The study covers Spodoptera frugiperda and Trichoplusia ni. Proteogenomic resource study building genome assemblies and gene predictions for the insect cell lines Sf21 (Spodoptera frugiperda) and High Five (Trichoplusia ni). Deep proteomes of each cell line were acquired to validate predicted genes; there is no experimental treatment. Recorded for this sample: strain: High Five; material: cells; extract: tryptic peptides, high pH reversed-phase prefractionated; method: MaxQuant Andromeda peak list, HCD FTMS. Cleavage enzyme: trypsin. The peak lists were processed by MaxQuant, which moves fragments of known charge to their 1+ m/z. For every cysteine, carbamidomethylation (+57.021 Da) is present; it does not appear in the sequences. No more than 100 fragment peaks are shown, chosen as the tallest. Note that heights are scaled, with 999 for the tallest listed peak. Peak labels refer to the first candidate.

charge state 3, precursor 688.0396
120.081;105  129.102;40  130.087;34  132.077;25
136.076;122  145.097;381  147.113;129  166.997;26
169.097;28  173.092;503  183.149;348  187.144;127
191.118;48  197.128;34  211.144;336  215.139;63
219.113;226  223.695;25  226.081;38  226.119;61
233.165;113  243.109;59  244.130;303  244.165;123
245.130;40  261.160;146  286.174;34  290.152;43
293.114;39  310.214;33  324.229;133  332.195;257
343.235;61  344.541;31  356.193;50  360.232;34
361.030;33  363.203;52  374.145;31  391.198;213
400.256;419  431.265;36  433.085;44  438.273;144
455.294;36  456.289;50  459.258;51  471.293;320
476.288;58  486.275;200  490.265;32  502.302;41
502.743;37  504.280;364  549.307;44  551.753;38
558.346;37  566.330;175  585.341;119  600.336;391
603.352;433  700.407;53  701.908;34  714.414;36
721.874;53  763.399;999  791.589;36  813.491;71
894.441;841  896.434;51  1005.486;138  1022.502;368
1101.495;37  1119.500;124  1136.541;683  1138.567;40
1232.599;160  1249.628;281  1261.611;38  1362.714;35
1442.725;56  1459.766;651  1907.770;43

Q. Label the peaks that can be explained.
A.
763.399 y7
894.441 y8
1136.541 y10
1459.766 y13
173.092 b2
603.352 b6
400.256 y4
600.336 y6
145.097 a2
1022.502 y9
504.280 b5
183.149 internal PI-CO
211.144 internal PI
471.293 y5
244.130 b3
1249.628 y11
332.195 internal AFL
219.113 internal AF
391.198 b4
486.275 b5-H2O
566.330 internal PILNQ
1232.599 y11-NH3
261.160 internal FL
438.273 internal PILN
324.229 internal PIL
147.113 y1
136.076 Imm-Y
585.341 b6-H2O
233.165 internal FL-CO
120.081 Imm-F
813.491 b8
226.119 b3-H2O
343.235 y3
243.109 internal NQ
476.288 a5
1442.725 y13-NH3
721.874 y13-NH3(2+)
700.407 b7
363.203 a4
356.193 internal LNQ
191.118 internal AF-CO
290.152 internal AAF
129.102 y1-H2O
293.114 internal YE
502.743 y9-H2O(2+)
431.265 internal AFLV
1362.714 y12
360.232 internal FLV
197.128 internal VP
130.087 y1-NH3
310.214 internal LVP

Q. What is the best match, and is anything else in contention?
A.
1) TAAFLVPILNQMYEAGPVK, probability 99%